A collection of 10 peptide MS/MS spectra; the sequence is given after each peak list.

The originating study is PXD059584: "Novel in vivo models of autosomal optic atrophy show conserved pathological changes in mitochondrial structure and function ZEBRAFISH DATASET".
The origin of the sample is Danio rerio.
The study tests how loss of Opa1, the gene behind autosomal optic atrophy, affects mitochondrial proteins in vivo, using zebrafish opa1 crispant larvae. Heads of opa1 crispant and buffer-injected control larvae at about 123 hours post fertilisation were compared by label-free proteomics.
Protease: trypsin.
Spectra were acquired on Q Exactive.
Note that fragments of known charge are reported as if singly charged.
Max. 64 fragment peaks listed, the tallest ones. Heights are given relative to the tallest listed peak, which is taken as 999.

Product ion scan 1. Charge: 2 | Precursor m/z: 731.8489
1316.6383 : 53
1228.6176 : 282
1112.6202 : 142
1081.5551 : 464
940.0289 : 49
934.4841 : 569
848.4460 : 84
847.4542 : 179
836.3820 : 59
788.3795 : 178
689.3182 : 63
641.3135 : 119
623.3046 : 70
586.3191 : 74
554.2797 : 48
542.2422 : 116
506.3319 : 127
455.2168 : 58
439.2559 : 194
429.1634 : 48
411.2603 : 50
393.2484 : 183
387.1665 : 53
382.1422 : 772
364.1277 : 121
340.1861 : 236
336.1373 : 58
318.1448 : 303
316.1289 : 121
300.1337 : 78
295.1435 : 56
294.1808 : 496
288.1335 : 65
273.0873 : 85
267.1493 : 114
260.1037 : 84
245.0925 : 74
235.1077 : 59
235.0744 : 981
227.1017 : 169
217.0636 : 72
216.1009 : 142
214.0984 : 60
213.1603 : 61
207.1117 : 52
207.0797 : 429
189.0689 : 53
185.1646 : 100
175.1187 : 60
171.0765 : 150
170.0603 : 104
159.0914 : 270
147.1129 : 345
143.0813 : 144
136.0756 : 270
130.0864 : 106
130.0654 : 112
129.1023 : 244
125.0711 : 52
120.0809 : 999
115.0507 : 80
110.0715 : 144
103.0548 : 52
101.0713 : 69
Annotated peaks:
147.11 y(1)
294.18 y(2)
393.25 y(3)
506.33 y(4)
847.45 y(7)
934.48 y(8)
1081.56 y(9)
1228.62 y(10)
235.07 b(2)
382.14 b(3)
129.10 y(1)-H2O
130.09 y(1)-NH3
171.08 b(2)-CH4SO
217.06 b(2)-H2O
318.14 b(3)-CH4SO
364.13 b(3)-H2O
207.08 a(2)
185.16 internal-LV-CO
207.11 internal-SF-CO
213.16 internal-LV
227.10 internal-PE
235.11 internal-SF
267.15 internal-FF-CO
295.14 internal-FF
340.19 internal-PEL
429.16 internal-SDPE
439.26 internal-PELV
586.32 internal-PELVF
120.08 imm F
Candidate: M(ox)SFFSDPELVFK 99%
Chemical formula: C69H99N13O20S; Theoretical neutral mass: 1461.6850 Da; Intensity explained: 71%

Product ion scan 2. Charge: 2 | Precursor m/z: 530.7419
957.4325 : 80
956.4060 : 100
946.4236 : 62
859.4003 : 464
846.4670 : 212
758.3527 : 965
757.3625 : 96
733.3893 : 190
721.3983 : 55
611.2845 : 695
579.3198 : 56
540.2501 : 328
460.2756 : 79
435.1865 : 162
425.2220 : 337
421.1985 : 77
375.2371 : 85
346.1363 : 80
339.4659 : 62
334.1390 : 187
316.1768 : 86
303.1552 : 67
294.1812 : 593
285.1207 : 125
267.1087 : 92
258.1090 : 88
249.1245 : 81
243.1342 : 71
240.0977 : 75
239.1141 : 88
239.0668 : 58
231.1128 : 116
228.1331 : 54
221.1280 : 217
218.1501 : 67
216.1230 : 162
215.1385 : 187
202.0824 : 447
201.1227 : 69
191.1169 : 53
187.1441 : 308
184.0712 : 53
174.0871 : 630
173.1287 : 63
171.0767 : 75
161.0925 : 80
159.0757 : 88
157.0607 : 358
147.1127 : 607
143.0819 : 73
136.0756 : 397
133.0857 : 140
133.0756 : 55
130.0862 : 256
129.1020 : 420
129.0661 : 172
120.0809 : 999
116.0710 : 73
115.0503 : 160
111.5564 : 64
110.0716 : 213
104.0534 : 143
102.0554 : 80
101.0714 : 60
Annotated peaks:
147.11 y(1)
294.18 y(2)
425.22 y(3)
540.25 y(4)
611.28 y(5)
758.35 y(6)
859.40 y(7)
202.08 b(2)
129.10 y(1)-H2O
130.09 y(1)-NH3
421.20 y(7)-H2O^2
184.07 b(2)-H2O
285.12 b(3)-H2O
174.09 a(2)
221.13 internal-TF-CO
231.11 internal-TF-H2O
249.12 internal-TF
334.14 internal-FAD
435.19 internal-TFAD
104.05 imm M
120.08 imm F
Candidate: NSTFADMFK 99%
Chemical formula: C47H69N11O15S; Theoretical neutral mass: 1059.4695 Da; Intensity explained: 62%

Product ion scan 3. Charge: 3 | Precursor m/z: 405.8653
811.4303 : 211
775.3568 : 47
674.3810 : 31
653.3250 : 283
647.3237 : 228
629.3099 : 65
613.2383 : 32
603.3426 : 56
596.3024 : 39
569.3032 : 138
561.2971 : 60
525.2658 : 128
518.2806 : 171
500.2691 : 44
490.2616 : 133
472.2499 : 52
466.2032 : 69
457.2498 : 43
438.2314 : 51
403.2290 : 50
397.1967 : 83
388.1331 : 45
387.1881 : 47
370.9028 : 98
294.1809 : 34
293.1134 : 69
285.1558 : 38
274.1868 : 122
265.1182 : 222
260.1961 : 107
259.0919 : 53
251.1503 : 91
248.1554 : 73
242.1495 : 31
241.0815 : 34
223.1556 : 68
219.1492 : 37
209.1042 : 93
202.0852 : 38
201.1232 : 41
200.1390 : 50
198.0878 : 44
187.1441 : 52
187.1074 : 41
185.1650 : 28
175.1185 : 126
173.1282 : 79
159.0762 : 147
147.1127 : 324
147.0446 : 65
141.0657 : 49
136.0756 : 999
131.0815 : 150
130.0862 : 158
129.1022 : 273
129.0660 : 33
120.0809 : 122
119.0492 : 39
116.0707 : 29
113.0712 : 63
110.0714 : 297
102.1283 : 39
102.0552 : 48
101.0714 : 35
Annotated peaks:
175.12 y(1)
274.19 y(2)
403.23 y(3)
490.26 y(4)
603.34 y(5)
209.10 b(2)
466.20 b(4)
613.24 b(5)
472.25 y(4)-H2O
101.07 imm Q
102.06 imm E
110.07 imm H
Candidate: AHEQM(ox)LSEVR 99%
Chemical formula: C49H82N16O18S; Theoretical neutral mass: 1214.5714 Da; Intensity explained: 17%

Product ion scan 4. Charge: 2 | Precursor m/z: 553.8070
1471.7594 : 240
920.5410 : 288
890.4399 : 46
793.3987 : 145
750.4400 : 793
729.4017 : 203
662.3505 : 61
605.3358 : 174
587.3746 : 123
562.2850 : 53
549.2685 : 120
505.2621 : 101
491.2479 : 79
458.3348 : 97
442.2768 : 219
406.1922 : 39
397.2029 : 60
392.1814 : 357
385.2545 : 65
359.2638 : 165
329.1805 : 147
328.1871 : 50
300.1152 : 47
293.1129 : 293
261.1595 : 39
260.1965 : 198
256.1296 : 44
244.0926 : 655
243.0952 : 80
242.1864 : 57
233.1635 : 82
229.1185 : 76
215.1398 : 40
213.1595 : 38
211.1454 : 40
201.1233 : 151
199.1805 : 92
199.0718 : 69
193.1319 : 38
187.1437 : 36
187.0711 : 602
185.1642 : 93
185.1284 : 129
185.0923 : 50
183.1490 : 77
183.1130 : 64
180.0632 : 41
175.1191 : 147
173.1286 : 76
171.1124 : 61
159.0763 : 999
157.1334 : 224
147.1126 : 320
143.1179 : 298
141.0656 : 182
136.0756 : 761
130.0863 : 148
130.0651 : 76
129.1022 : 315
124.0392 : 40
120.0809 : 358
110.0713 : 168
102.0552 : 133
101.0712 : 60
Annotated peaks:
147.11 y(1)
260.20 y(2)
359.26 y(3)
458.33 y(4)
587.37 y(5)
750.44 y(6)
920.54 y(8)
187.07 b(2)
244.09 b(3)
129.10 y(1)-H2O
130.09 y(1)-NH3
242.19 y(2)-H2O
159.08 a(2)
143.12 internal-GI-CO
171.11 internal-GI
185.16 internal-VL-CO
201.12 internal-EV-CO
213.16 internal-VL
229.12 internal-EV
293.11 internal-YE
328.19 internal-EVV
392.18 internal-YEV
491.25 internal-YEVV
505.26 internal-IYEV
102.06 imm E
136.08 imm Y
Candidate: DAGIYEVVLK 99%
Chemical formula: C51H83N11O16; Theoretical neutral mass: 1105.6019 Da; Intensity explained: 65%

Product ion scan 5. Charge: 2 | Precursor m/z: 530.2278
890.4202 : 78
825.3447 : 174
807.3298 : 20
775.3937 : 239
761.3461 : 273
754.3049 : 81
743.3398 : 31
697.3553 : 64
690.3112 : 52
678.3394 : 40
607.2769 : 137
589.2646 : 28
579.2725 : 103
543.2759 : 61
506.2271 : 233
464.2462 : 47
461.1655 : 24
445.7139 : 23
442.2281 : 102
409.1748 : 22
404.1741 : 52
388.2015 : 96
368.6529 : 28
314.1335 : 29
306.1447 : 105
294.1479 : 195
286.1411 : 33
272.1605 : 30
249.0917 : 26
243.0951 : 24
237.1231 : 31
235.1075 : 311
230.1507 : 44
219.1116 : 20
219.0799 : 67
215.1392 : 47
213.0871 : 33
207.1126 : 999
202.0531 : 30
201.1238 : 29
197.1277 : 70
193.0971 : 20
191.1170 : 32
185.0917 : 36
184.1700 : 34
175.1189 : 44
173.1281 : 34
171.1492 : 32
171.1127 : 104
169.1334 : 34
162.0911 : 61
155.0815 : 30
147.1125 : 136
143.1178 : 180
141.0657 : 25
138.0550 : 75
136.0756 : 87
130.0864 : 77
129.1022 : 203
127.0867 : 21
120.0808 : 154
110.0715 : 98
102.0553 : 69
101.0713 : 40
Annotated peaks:
147.11 y(1)
294.15 y(2)
409.17 y(3)
506.23 y(4)
607.28 y(5)
754.30 y(6)
825.34 y(7)
235.11 b(2)
306.14 b(3)
129.10 y(1)-H2O
130.09 y(1)-NH3
230.15 y(2)-CH4SO
442.23 y(4)-CH4SO
543.28 y(5)-CH4SO
589.26 y(5)-H2O
690.31 y(6)-CH4SO
368.65 y(6)-H2O^2
761.35 y(7)-CH4SO
807.33 y(7)-H2O
404.17 y(7)-H2O^2
207.11 a(2)
185.09 internal-PD-CO
191.12 internal-FA-CO
213.09 internal-PD
219.08 internal-AM(ox)
219.11 internal-FA
249.09 internal-M(ox)T
314.13 internal-TPD
120.08 imm F
Candidate: SFAM(ox)TPDM(ox)K 99%
Chemical formula: C44H70N10O16S2; Theoretical neutral mass: 1058.4413 Da; Intensity explained: 65%

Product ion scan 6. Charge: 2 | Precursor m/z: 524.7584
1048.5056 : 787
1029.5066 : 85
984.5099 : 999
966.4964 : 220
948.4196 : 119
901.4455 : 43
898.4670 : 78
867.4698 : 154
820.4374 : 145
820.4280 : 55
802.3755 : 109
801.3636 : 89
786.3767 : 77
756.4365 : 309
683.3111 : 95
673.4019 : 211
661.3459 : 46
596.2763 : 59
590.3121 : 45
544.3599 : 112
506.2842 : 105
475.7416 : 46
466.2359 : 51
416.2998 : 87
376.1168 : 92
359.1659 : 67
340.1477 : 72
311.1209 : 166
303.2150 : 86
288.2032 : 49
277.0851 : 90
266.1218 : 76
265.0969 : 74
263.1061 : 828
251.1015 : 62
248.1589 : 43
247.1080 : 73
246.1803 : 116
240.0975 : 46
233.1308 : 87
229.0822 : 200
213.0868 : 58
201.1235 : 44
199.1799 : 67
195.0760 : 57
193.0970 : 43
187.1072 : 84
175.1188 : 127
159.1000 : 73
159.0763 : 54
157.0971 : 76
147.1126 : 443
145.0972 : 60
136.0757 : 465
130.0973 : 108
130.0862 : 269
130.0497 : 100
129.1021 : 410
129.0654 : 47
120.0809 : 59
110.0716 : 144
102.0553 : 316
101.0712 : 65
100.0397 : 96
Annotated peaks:
147.11 y(1)
303.22 y(2)
416.30 y(3)
544.36 y(4)
673.40 y(5)
820.44 y(6)
100.04 b(1)
229.08 b(2)
376.12 b(3)
129.10 y(1)-H2O
130.09 y(1)-NH3
756.44 y(6)-CH4SO
466.24 y(7)-H2O^2
1048.51 prec
101.07 imm Q
102.06 imm E
Candidate: (ac)-GEM(ox)EQLRK 99%
Chemical formula: C42H73N13O16S; Theoretical neutral mass: 1047.5019 Da; Intensity explained: 38%

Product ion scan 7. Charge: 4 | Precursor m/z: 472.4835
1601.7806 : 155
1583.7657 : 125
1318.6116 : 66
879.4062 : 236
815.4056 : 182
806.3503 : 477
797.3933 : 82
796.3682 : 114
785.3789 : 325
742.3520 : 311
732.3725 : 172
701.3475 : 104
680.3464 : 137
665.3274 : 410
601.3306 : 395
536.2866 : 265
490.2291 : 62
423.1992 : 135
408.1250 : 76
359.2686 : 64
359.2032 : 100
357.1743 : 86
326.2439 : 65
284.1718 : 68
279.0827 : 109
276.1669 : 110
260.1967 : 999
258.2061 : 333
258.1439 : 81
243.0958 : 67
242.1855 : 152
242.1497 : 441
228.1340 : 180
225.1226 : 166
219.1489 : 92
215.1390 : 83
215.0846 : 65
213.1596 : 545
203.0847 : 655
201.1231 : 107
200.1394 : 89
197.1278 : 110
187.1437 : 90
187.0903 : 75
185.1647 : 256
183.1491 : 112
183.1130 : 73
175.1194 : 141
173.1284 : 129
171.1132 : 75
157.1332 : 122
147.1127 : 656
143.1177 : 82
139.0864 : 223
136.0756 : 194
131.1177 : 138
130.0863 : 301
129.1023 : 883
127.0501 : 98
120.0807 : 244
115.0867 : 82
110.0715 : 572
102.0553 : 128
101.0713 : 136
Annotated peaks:
147.11 y(1)
284.17 y(2)
680.35 y(6)
1601.78 y(14)
171.11 b(2)
129.10 y(1)-H2O
130.09 y(1)-NH3
1583.77 y(14)-H2O
143.12 a(2)
258.14 a(3)
101.07 imm Q
110.07 imm H
Candidate: IGDPLDRSTDHGPQNHK 90%
Chemical formula: C78H123N27O28; Theoretical neutral mass: 1885.9031 Da; Intensity explained: 24%

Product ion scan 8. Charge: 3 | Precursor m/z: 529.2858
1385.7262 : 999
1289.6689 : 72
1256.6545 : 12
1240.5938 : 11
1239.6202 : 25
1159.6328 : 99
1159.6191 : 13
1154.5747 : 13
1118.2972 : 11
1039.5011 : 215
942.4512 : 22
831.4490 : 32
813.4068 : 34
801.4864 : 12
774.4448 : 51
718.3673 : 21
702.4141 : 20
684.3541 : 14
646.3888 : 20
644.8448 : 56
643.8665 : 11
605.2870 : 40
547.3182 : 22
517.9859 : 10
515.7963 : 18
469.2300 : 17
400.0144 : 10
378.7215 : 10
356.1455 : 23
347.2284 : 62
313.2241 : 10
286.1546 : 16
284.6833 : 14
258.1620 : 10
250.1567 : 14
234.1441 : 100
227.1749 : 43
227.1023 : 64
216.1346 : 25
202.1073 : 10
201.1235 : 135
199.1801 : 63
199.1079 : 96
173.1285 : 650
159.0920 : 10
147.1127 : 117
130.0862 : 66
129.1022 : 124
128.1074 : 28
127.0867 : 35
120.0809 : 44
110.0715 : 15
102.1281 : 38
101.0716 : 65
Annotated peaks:
147.11 y(1)
234.14 y(2)
347.23 y(3)
515.80 y(9)^2
1159.63 y(10)
644.84 y(11)^2
1385.73 y(12)
201.12 b(2)
1239.62 b(11)
129.10 y(1)-H2O
130.09 y(1)-NH3
216.13 y(2)-H2O
173.13 a(2)
199.11 internal-PE-CO
227.10 internal-PE
356.15 internal-PEE
469.23 internal-PEEL
Candidate: TVPEELVRAEDLSK 99%
Chemical formula: C68H116N18O25; Theoretical neutral mass: 1584.8359 Da; Intensity explained: 71%

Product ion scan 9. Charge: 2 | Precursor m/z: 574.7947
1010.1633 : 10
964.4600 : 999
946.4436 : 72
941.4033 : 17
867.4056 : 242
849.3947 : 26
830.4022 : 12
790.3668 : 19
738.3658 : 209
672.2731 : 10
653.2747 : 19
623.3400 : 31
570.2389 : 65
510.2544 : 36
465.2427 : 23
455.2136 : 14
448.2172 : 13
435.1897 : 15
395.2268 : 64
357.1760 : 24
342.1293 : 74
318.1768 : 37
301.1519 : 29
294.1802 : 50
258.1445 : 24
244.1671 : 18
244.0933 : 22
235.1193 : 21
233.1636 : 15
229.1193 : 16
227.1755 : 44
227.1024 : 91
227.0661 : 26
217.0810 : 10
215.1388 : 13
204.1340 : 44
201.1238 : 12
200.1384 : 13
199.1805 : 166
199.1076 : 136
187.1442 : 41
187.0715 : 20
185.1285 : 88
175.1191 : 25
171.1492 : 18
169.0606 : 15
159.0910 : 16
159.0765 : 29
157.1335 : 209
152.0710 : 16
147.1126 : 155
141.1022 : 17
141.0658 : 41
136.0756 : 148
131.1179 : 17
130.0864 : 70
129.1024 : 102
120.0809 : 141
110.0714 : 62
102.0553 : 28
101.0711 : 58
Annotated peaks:
147.11 y(1)
294.18 y(2)
395.23 y(3)
510.25 y(4)
623.34 y(5)
738.37 y(6)
867.41 y(7)
964.46 y(8)
185.13 b(2)
129.10 y(1)-H2O
130.09 y(1)-NH3
849.39 y(7)-H2O
946.44 y(8)-H2O
157.13 a(2)
199.11 internal-PE-CO
201.12 internal-DL-CO
217.08 internal-DT
227.10 internal-PE
229.12 internal-DL
342.13 internal-PED
455.21 internal-PEDL
570.24 internal-PEDLD
102.06 imm E
120.08 imm F
Candidate: LAPEDLDTFK 99%
Chemical formula: C52H81N11O18; Theoretical neutral mass: 1147.5761 Da; Intensity explained: 72%

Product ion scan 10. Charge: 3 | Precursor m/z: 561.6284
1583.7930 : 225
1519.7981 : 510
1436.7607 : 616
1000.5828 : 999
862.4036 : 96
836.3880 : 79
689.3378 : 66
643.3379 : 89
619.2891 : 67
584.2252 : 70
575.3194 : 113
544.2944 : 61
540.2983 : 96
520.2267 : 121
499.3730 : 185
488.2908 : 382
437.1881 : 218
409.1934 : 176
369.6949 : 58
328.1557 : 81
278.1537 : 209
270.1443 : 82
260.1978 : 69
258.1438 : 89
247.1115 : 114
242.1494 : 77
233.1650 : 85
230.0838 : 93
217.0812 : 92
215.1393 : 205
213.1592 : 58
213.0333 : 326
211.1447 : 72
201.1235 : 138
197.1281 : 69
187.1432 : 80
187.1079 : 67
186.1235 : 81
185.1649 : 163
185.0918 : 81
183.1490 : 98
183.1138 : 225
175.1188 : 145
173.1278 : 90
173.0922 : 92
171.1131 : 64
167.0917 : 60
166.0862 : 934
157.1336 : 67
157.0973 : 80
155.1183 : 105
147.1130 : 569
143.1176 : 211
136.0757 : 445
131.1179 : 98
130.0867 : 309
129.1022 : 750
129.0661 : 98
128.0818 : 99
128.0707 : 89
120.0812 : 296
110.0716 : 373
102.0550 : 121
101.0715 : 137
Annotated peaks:
147.11 y(1)
278.15 y(2)
488.29 y(4)
1000.58 y(9)
1436.76 y(14)
1583.79 y(15)
247.11 b(2)
129.10 y(1)-H2O
130.09 y(1)-NH3
1519.80 y(15)-CH4SO
183.11 b(2)-CH4SO
540.30 prec-CH4SO^3
110.07 imm H
Candidate: VM(ox)GNAGHPSSLKPIMK 90%
Chemical formula: C72H123N21O21S2; Theoretical neutral mass: 1681.8644 Da; Intensity explained: 44%